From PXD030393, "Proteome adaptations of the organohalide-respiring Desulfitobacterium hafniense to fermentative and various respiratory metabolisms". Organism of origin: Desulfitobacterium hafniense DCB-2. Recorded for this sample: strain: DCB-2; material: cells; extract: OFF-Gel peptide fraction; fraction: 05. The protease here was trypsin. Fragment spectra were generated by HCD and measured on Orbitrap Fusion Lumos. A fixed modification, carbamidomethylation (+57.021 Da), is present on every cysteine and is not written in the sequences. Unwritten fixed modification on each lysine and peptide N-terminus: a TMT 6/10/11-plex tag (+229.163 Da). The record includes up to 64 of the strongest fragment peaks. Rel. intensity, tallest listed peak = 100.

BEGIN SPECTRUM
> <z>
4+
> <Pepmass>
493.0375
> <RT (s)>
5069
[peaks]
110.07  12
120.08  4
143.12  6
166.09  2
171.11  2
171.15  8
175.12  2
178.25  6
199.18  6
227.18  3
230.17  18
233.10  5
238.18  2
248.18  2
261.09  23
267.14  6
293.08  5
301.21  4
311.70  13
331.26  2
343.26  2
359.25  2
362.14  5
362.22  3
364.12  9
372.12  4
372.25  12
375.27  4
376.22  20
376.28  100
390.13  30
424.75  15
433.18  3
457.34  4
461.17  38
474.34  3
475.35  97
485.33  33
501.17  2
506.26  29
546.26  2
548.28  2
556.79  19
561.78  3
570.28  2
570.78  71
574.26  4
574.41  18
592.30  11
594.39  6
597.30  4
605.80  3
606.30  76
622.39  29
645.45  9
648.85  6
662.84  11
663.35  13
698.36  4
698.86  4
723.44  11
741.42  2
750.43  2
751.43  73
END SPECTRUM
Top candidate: AALHEPM[Dioxidation]EALAVVK
Confidence: 90%
Modifications: dioxidation on M7
Chemical formula: C82[13C]8H151N19[15N]2O25S
Theoretical neutral mass: 1968.1120 Da
Precursor error: +4.5 ppm
Share of listed intensity explained: 88%
Backbone bonds with an ion: 13 of 13
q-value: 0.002
Protein match: Large ribosomal subunit protein uL1 (rplA, B8G1V1)
Protein positions: 18-31
Species: Desulfitobacterium hafniense
Order taken from the database: none
Interpreted peaks: 110.07 immonium H | 143.12 int(AV-CO) | 171.11 int(AV) | 230.17 cleaved tag | 233.10 int(PM[Dioxidation]-CO) | 238.18 y2++ | 261.09 int(PM[Dioxidation]) | 293.08 int(M[Dioxidation]E) | 301.21 b1 | 311.70 b4++ | 359.25 y1-NH3 | 364.12 int(M[Dioxidation]EA) | 372.12 int(EPM[Dioxidation]-H2O) | 372.25 b2 | 376.22 b5++ | 376.28 y1 | 390.13 int(EPM[Dioxidation]) | 424.75 b6++ | 457.34 a3 | 461.17 int(PM[Dioxidation]EA) | 475.35 y2 | 485.33 b3 | 506.26 b7++ | 561.78 b8-H2O++ | 570.78 b8++ | 574.26 int(PM[Dioxidation]EAL) | 574.41 y3 | 594.39 a4 | 597.30 b9-H2O++ | 606.30 b9++ | 622.39 b4 | 645.45 y4 | 662.84 b10++ | 663.35 b10++ M+1 | 698.36 b11++ | 698.86 b11++ M+1 | 723.44 a5 | 751.43 b5